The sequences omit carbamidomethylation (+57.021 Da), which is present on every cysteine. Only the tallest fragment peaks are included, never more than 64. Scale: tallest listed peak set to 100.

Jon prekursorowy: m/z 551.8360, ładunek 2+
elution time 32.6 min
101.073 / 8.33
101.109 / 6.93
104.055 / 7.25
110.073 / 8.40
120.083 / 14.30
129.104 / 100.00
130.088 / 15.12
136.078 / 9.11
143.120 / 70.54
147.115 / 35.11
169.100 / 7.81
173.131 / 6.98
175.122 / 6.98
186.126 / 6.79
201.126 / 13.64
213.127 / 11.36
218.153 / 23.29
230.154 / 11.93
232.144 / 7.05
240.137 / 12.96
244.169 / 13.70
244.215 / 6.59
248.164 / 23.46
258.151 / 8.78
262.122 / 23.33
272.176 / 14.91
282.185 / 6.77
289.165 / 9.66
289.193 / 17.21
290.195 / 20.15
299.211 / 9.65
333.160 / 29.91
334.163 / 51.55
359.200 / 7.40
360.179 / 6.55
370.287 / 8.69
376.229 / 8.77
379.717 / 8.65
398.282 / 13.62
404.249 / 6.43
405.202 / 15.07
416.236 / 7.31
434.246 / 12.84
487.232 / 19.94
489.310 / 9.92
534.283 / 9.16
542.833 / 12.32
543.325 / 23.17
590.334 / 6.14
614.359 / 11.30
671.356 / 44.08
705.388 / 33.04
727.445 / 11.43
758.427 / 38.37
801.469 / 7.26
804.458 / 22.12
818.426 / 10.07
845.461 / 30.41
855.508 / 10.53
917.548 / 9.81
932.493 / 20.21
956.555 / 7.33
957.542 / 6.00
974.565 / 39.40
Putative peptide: KGLVSEIQTK, firm
Calculated mass: 1101.6394 Da; Error: +16.4 ppm; Matched intensity: 42%; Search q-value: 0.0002; From protein: Large ribosomal subunit protein uL10 (rplJ, A0A1D2L463); Stretches of unproven order: S5-E6
Peak assignments: y1 = 147.115, y2 = 248.164, y4 = 489.310, y6 = 705.388, y7 = 804.458, y8 = 917.548, y9 = 974.565, b2 = 186.126, b3 = 299.211, b4 = 398.282, b6 = 614.359, b7 = 727.445, b8 = 855.508, b9 = 956.555, y1-H2O = 129.104, y1-NH3 = 130.088, y2-H2O = 230.154, y3-NH3 = 359.200, y9-NH3 = 957.542, b2-NH3 = 169.100, b3-NH3 = 282.185, a1 = 101.109, a4 = 370.287, prec-H2O^2+ = 542.833, prec-NH3^2+ = 543.325, Imm-Q = 101.073

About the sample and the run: Proteolytic enzyme: trypsin. These are HCD spectra acquired on Q Exactive HF-X.